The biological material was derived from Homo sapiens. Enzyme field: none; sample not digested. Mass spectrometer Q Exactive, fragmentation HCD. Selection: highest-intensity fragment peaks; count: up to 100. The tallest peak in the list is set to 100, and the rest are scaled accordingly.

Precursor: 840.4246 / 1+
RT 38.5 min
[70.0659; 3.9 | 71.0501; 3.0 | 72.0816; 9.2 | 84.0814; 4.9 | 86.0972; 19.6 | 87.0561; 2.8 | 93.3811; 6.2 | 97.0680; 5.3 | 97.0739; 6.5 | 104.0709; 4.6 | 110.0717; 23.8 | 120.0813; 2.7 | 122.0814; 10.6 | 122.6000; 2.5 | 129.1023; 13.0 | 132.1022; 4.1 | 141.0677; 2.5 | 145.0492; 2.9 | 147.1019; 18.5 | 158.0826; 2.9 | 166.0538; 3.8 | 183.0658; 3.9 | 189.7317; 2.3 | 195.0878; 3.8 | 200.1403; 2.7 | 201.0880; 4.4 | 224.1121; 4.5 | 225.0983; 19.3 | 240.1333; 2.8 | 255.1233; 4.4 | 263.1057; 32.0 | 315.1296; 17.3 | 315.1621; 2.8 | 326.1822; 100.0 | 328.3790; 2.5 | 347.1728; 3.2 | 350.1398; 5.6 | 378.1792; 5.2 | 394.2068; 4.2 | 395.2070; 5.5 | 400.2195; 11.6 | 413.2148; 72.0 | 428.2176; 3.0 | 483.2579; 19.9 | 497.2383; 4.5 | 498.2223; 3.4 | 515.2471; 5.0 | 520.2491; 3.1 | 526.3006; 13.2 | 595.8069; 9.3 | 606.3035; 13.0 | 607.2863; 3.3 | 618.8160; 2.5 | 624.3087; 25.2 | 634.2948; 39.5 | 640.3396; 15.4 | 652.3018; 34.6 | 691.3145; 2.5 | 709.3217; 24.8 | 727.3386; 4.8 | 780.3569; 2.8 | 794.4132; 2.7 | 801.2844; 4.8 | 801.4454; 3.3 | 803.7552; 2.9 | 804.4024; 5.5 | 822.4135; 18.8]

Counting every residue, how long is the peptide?
The peptide is 8 residues long.

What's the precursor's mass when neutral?
Subtract 1.00728 from the m/z and multiply the result by 1: 839.417 Da.

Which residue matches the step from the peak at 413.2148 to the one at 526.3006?
The two peaks differ by 113.0858; this matches leucine or isoleucine (L/I), residue mass 113.0841.

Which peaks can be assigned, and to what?
mz,ion
132.1022,y1 +L
326.1822,y3 +HG
413.2148,y4 +S
526.3006,y5 +I
640.3396,y6 +N
201.0880,b2 +AE
315.1296,b3 +N
428.2176,b4 +I
515.2471,b5 +S
652.3018,b6 +H
709.3217,b7 +G
395.2070,y4-H2O
497.2383,b5-H2O
498.2223,b5-NH3
634.2948,b6-H2O
691.3145,b7-H2O
400.2195,a4
624.3087,a6
822.4135,parent-H2O
195.0878,internal-HG
225.0983,internal-SH
86.0972,imm L/I
87.0561,imm N
110.0717,imm H

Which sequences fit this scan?
AENISHGL
Conf.: 0.99
Next best: -

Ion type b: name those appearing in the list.
b2, b3, b4, b5, b6 and b7.

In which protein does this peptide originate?
AMP deaminase 2 (AMPD2, Q01433), residues 650 to 657.

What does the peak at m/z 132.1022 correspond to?
Assignment for m/z 132.1022: y1, i.e. the last residue (L), charge 1+.